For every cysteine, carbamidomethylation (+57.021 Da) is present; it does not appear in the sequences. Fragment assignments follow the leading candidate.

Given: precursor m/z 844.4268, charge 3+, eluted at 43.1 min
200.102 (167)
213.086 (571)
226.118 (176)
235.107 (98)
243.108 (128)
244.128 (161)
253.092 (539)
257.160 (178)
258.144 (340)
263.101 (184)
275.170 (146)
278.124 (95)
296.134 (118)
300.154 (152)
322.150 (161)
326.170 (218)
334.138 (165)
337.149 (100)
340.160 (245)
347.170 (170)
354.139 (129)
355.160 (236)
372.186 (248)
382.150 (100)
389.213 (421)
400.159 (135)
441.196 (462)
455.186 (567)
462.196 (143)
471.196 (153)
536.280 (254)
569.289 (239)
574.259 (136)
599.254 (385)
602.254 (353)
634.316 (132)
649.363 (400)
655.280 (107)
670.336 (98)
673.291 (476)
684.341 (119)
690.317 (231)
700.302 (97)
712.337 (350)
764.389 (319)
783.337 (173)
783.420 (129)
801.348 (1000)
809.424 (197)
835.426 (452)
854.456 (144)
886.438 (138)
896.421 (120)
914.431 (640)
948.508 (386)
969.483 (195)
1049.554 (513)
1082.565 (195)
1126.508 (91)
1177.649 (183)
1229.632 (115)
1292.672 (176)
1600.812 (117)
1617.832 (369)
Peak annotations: int(AQ) = 200.10 | int(PD) = 213.09 | int(DF-28) = 235.11 | int(NQ) = 243.11 | int(DK) = 244.13 | int(HD) = 253.09 | y_2-18 = 257.16 | y_2-17 = 258.14 | int(DF) = 263.10 | y_2 = 275.17 | int(LAD) = 300.15 | b_3-18 = 322.15 | int(IPD) = 326.17 | int(DFA) = 334.14 | b_6^2 = 337.15 | b_3 = 340.16 | int(FAQ) = 347.17 | int(THD) = 354.14 | y_3-17 = 372.19 | y_3 = 389.21 | int(HDF) = 400.16 | int(PDID) = 441.20 | b_4 = 455.19 | int(DFAQ) = 462.20 | int(HDFA) = 471.20 | y_4 = 536.28 | int(PDIDK) = 569.29 | a_5 = 574.26 | b_5 = 602.25 | y_5 = 649.36 | b_6-18 = 655.28 | int(PDIDKT) = 670.34 | b_6 = 673.29 | y_6 = 764.39 | b_7-18 = 783.34 | b_7 = 801.35 | y_14^2 = 809.42 | y_7 = 835.43 | a_8 = 886.44 | b_8-18 = 896.42 | b_8 = 914.43 | y_8 = 948.51 | y_9 = 1049.55 | b_10 = 1126.51 | y_10 = 1177.65 | y_11 = 1292.67 | y_14-17 = 1600.81 | y_14 = 1617.83
First choice: TTHDFAQIPDIDKTLADLFNQK
Match confidence: 99%
Alternatives: none close
Modified residues: none; Molecular formula: C113H175N29O37; Theoretical neutral mass: 2530.2704 Da; Matched intensity: 82%; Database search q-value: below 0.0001; Organism: Flavobacterium johnsoniae

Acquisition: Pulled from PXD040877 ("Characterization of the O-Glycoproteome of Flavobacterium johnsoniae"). organism=Flavobacterium johnsoniae UW101. Conditions of this sample: strain: UW101; material: soluble fraction; extract: SDS-PAGE gel bands, trypsin digest. Protease used: trypsin. Instrument: Orbitrap Fusion Lumos.